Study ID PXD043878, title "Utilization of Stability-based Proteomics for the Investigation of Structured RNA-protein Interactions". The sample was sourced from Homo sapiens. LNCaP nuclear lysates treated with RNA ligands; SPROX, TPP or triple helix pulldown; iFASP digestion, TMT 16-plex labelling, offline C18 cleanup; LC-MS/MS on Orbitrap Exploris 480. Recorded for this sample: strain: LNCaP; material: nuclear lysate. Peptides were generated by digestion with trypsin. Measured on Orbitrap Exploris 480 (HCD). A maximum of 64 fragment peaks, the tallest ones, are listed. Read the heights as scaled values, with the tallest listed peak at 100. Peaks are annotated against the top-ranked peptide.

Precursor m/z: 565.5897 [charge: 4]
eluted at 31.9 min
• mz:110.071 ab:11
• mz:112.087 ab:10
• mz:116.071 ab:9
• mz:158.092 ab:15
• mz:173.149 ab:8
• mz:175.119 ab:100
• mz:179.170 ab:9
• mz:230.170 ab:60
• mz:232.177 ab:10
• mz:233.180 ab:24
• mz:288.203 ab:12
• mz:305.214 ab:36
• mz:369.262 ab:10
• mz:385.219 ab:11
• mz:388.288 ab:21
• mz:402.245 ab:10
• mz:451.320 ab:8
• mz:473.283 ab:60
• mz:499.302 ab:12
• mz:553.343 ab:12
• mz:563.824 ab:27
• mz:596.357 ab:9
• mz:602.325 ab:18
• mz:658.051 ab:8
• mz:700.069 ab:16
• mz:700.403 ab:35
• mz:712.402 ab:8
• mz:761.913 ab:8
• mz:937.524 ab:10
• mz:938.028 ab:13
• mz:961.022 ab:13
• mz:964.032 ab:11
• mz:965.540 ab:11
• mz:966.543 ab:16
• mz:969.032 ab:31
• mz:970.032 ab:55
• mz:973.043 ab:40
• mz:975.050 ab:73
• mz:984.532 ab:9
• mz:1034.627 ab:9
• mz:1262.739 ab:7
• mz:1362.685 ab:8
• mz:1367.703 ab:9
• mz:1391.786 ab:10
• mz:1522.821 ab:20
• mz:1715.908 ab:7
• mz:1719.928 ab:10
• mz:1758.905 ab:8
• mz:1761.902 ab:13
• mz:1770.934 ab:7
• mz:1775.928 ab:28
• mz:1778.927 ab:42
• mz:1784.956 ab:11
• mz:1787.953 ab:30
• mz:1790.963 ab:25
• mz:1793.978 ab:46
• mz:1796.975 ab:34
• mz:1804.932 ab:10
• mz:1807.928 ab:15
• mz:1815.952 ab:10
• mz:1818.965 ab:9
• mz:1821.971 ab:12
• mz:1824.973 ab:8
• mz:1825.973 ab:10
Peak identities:
imm(R-NH3)	112.087
y1-NH3	158.092
y1	175.119
y2	288.203
tag ion	305.214
b1(2+)	369.262
y3-NH3	385.219
y3	402.245
y4	473.283
b3(2+)	499.302
b6(3+)	553.343
b4(2+)	563.824
b7(3+)	596.357
y5	602.325
b9(3+)	658.051
y10(2+)	761.913
y6	1034.627
y8	1262.739
y9	1391.786
y10	1522.821
Proposed peptide: [TMTpro]-K[TMTpro]MEEVK[TMTpro]EANIR
Confidence: 99%
Other possibilities: none close
PTMs: a TMTpro tag on the N-terminus, a TMTpro tag on K1 and a TMTpro tag on K6; Molecular formula: C80[13C]21H174N20[15N]6O28S; Explained intensity: 32%; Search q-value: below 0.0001; Protein's organism: Homo sapiens; Order taken from the database: none